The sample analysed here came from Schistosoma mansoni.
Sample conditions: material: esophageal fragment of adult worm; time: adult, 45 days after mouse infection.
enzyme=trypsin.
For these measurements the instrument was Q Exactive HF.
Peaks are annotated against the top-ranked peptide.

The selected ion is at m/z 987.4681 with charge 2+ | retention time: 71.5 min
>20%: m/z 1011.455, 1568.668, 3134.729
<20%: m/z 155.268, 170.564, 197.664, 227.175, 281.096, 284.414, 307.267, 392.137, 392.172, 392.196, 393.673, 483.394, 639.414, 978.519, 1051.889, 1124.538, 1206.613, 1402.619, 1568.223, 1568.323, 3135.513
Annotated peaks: y(8) = 1011.46, y(9) = 1124.54, y(11) = 1402.62, b(2) = 227.18
Proposed peptides:
  LLMDVDYLPYTEC(cam)VSR - probable, 90%
PTMs: carbamidomethylation on C13
Monoisotopic mass: 1972.9274 Da
Bonds covered: 4 of 15